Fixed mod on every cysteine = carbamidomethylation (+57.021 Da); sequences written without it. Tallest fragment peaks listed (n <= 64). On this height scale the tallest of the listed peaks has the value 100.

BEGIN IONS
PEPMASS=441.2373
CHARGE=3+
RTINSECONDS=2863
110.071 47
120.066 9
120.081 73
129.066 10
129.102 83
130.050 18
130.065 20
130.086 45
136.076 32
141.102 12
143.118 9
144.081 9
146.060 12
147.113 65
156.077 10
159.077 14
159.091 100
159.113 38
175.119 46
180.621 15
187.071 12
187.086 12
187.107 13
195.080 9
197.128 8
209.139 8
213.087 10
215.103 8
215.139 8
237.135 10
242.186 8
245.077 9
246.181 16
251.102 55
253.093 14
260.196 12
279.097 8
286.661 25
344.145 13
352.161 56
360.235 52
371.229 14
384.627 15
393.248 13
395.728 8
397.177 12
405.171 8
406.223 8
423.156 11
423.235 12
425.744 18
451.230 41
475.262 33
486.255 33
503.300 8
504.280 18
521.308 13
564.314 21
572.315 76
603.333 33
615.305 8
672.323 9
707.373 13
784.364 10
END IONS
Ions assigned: y1 (175.119), y3 (360.235), y3(2+) (180.621), y4 (475.262), y5 (572.315), y5(2+) (286.661), b2 (215.103), b3 (352.161), b4 (451.230), b5 (564.314), a2 (187.107), a4 (423.235), immonium H (110.071), immonium W (159.091)
Best candidate: VDHVIWPDGKR (prob. 99%)
Mods: none | Precursor error: -2.9 ppm | Cleavages seen: 8 of 10 | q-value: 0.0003 | Observed mass: 1320.690 Da | Order taken from the database: V1-D2, G9-K10

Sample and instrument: Sample origin: Bos taurus. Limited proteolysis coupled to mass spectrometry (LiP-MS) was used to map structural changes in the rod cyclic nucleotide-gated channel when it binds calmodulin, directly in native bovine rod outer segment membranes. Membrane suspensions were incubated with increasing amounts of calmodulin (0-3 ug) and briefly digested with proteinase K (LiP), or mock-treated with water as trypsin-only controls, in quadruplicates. Sample details: material: rod outer segment membranes. Proteolytic enzyme: trypsin. Spectra were recorded on Orbitrap Exploris 480 using HCD fragmentation.